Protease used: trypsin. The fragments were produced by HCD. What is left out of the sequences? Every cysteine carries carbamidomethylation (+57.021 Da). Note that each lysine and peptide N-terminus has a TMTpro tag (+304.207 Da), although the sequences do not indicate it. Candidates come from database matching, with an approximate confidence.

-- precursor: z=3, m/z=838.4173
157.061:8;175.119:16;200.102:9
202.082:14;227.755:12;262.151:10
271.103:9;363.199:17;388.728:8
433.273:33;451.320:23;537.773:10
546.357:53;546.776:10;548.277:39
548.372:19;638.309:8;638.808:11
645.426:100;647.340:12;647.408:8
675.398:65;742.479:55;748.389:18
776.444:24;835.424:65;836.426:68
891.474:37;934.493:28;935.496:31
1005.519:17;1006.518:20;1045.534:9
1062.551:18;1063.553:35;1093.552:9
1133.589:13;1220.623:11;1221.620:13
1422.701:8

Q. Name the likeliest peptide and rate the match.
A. {"GALETDNSNSSAQVSTVGQTSR": "99%"}

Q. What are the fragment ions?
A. y8 M+1 = 836.426, b4 = 675.398, y8 = 835.424, b3 = 546.357, y5 = 548.277, b6 = 891.474, b2 = 433.273, y9 M+1 = 935.496, y9 = 934.493, b5 = 776.444, b7 M+1 = 1006.518, y7 = 748.389, y10 = 1062.551, b7 = 1005.519, y3 = 363.199, y1 = 175.119, int NS = 202.082, y12 M+1 = 1221.620, y11 = 1133.589, y6 = 647.340, y12 = 1220.623, y2 = 262.151, int AQ = 200.102, y10-NH3 = 1045.534, a4 = 647.408

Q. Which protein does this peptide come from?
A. Trinucleotide repeat-containing gene 6B protein (TNRC6B, Q9UPQ9), residues 323 to 344.

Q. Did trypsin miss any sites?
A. No site was missed.

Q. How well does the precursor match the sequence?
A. Error in ppm: -1.0 (calculated m/z 838.4181).